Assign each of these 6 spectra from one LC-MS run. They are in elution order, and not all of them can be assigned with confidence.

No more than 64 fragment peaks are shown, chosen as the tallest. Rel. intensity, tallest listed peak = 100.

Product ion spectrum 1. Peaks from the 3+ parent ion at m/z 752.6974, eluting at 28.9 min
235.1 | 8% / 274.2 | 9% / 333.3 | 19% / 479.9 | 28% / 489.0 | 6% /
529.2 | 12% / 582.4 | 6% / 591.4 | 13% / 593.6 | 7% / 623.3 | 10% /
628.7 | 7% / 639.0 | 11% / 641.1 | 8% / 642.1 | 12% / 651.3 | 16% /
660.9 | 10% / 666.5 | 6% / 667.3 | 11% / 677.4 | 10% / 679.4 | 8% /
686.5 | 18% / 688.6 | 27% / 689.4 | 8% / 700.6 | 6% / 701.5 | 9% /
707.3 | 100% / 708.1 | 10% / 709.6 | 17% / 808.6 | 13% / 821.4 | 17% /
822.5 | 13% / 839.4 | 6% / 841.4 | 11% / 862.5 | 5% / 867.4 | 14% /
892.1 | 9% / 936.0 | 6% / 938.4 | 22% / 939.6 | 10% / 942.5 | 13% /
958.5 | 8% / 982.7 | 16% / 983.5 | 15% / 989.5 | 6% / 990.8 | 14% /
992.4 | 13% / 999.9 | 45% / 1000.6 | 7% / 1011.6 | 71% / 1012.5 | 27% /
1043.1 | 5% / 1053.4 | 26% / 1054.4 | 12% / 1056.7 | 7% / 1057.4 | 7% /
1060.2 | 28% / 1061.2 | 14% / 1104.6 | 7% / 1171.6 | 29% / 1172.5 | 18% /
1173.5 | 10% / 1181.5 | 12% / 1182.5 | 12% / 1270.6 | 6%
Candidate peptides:
#1 HPGSFDVVHVKDAN[Deamidated]GNSFATR | 0.75
#2 HPGSFDVVHVKDANGN[Deamidated]SFATR | 0.15
Same sequence; the site is what is uncertain.
Observed mass: 2255.070 Da
Explained peaks under the best match:
867.4	y8
938.4	y9
1053.4	y10
1181.5	y11
591.4	y11(2+)
709.6	y13(2+)
808.6	y15(2+)
1011.6	y19(2+)
1060.2	y20(2+)
707.3	y20(3+)
235.1	b2
839.4	b8
489.0	b9(2+)
990.8	b19(2+)
821.4	b8-H2O
958.5	b9-H2O
1057.4	b10-H2O
529.2	b10-H2O(2+)
686.5	b13-H2O(2+)
641.1	b6 or y12(2+)
1054.4	y10+i

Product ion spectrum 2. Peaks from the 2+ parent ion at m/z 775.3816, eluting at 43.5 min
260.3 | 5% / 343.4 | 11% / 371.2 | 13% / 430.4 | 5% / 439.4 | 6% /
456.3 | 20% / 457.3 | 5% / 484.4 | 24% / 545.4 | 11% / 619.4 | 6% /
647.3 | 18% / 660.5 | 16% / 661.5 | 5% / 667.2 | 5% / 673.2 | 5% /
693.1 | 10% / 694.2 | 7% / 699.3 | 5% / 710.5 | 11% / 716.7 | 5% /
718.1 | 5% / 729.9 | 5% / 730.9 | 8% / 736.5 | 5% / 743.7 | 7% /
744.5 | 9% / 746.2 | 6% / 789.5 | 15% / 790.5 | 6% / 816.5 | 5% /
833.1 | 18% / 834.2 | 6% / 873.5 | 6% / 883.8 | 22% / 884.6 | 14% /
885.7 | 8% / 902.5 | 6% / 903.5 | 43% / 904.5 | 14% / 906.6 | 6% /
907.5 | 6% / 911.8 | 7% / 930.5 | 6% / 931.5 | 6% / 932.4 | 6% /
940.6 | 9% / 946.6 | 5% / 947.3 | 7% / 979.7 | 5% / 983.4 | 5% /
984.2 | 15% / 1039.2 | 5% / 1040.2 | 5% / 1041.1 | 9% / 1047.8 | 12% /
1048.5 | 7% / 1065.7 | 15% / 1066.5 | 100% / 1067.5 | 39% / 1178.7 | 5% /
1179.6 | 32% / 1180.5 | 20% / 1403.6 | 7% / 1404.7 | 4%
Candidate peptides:
#1 GPCIIYNEDN[+0.9840]GIIK | 0.90
Source protein: Large ribosomal subunit protein uL4 (RPL4, P36578) | Residues: 206-219 | Observed mass: 1548.749 Da
Explained peaks:
260.3	y2
430.4	y4
545.4	y5
660.5	y6
789.5	y7
903.5	y8
1066.5	y9
1179.6	y10
371.2	b4
484.4	b5
647.3	b6
1403.6	b13
1048.5	y9-H2O
744.5	b7-NH3
873.5	b8-NH3
343.4	a4
456.3	a5
619.4	a6
661.5	y6+i
790.5	y7+i
904.5	y8+i
1067.5	y9+i
1180.5	y10+i
1404.7	b13+i

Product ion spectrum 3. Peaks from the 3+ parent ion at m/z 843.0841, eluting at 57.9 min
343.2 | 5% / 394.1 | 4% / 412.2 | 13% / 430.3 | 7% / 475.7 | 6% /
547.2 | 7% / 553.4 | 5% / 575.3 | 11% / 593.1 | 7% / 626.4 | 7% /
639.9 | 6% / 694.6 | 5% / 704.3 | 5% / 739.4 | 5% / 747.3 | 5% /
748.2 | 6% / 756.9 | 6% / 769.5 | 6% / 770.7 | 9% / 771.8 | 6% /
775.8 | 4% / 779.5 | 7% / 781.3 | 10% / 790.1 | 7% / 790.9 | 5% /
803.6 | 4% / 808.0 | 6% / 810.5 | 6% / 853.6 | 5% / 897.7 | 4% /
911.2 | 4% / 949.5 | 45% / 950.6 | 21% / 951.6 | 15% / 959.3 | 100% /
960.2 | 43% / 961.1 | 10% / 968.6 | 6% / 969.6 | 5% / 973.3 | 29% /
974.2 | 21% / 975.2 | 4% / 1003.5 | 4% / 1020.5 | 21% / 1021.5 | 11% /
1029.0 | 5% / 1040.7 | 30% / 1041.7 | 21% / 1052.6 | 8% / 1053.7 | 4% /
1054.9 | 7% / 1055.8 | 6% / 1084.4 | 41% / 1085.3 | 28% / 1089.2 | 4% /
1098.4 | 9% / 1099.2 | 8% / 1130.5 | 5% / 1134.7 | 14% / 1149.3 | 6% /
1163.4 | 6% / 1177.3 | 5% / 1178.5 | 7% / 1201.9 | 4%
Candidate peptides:
#1 [+27.9949]-SSGTSYPDVLKCLKAPILSDSSCK | 0.30
Observed mass: 2526.230 Da
Explained peaks:
626.4	y6
739.4	y7
949.5	y9
1020.5	y10
803.6	y15(2+)
959.3	y18(2+)
1040.7	y19(2+)
1084.4	y20(2+)
1134.7	y21(2+)
412.2	b8(2+)
790.1	b15(2+)
1052.6	b20(2+)
1003.5	y10-NH3
343.2	b4-H2O
781.3	b15-H2O(2+) or b15-NH3(2+)
950.6	y9+i
1021.5	y10+i

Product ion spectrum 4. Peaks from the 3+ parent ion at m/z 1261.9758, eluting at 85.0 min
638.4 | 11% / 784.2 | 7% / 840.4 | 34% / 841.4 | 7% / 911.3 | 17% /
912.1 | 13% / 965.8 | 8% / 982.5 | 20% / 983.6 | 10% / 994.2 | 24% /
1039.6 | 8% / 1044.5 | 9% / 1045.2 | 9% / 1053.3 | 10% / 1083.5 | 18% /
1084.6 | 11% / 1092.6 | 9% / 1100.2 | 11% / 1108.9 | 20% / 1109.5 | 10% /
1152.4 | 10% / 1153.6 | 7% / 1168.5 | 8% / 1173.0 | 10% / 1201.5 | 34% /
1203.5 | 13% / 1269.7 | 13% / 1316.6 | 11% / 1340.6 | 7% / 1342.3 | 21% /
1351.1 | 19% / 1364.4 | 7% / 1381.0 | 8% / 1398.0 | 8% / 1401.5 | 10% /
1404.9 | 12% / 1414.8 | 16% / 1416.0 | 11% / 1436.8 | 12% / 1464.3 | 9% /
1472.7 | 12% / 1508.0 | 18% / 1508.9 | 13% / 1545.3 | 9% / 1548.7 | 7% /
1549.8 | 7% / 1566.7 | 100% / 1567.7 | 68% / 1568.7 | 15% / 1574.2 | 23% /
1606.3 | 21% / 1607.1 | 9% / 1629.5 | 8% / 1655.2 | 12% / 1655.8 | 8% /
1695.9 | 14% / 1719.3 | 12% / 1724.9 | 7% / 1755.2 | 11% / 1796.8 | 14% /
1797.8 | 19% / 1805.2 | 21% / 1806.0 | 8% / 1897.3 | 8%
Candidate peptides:
#1 AFKIIPALSN[Deamidated]WEQILYVTEPEAWTAAAMYQATR | 0.65
#2 AFKIIPALSNWEQ[Deamidated]ILYVTEPEAWTAAAMYQATR | 0.10
Same sequence; the site is what is uncertain.
Observed mass: 3782.906 Da
Explained peaks under the best match:
638.4	y5
840.4	y7
911.3	y8
982.5	y9
1083.5	y10
1269.7	y11
1340.6	y12
1566.7	y14
784.2	y14(2+)
1695.9	y15
1796.8	y16
1606.3	y28(2+)
1045.2	b18(2+)
1109.5	b19(2+)
1351.1	b23(2+)
1472.7	b26(2+)
1574.2	b28(2+)
1655.2	b29(2+)
1755.2	b31(2+)
1039.6	b10-NH3
1342.3	b23-H2O(2+)
1719.3	y30(2+) or b30(2+)
841.4	y7+i
983.6	y9+i
1084.6	y10+i
1567.7	y14+i

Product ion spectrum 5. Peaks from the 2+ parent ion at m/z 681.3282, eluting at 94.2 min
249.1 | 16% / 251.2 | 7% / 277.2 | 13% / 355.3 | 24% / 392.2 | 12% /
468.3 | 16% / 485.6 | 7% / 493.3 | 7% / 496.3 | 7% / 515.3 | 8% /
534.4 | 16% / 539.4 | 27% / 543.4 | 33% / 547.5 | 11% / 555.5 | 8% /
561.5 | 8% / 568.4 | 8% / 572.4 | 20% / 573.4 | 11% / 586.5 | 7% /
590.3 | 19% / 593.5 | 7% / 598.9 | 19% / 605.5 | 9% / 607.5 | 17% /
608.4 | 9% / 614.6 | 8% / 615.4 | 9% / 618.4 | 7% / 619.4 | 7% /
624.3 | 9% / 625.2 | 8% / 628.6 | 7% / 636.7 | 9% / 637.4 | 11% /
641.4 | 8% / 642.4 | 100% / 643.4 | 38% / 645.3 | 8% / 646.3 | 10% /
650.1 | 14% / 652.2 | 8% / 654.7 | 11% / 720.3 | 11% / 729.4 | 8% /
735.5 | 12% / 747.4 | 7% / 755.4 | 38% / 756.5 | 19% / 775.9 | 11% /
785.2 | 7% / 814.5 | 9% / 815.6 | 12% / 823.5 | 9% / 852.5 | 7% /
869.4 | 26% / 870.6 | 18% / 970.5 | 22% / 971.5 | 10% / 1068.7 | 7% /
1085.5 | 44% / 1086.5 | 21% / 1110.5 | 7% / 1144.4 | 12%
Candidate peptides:
#1 FEDTNLCAIHAK | 0.90
Observed mass: 1360.642 Da
Explained peaks:
355.3	y3
468.3	y4
539.4	y5
642.4	y6
755.4	y7
869.4	y8
970.5	y9
1085.5	y10
543.4	y10(2+)
277.2	b2
392.2	b3
493.3	b4
720.3	b6
823.5	b7
1144.4	b10
852.5	y8-NH3
1068.7	y10-NH3
590.3	b5-NH3
249.1	a2
643.4	y6+i
756.5	y7+i
870.6	y8+i
971.5	y9+i
1086.5	y10+i

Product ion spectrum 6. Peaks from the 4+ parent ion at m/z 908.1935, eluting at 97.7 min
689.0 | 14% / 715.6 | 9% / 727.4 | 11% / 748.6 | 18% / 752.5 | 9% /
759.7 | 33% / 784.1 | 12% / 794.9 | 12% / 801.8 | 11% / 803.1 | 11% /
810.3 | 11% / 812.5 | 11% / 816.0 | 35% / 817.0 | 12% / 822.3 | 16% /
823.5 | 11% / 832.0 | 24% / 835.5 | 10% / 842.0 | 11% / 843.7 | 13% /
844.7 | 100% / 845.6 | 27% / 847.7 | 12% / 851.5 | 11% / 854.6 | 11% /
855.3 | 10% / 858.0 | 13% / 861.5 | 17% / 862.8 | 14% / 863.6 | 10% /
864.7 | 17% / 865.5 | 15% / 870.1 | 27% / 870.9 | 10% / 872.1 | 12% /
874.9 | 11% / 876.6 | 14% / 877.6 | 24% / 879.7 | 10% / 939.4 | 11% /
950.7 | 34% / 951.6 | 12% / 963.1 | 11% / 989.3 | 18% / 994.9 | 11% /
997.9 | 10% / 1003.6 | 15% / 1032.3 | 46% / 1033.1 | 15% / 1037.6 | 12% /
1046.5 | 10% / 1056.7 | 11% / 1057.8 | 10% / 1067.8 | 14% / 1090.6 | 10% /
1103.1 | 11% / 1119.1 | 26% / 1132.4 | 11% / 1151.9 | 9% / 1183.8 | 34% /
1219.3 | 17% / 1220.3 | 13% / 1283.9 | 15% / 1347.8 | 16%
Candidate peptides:
#1 FQSSAVMALQEACEAYLVGLFEDTNLCAIHAKR picked at isotope +1 | 0.80
Observed mass: 3628.745 Da (M+1 peak)
Explained peaks:
759.7	y13(2+)
816.0	y14(2+)
844.7	y15(2+)
950.7	y17(2+)
1032.3	y18(2+)
1067.8	y19(2+)
1132.4	y20(2+)
1183.8	y21(2+)
1219.3	y22(2+)
1283.9	y23(2+)
1347.8	y24(2+)
822.3	b8
1056.7	b20(2+)
1046.5	b10-NH3

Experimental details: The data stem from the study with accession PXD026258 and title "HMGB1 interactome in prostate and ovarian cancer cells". Organism of origin: Homo sapiens. Proteins were digested with trypsin. Precursors were fragmented using CID; instrument: LTQ Orbitrap Velos. Fragment m/z values are accurate only to about 0.5.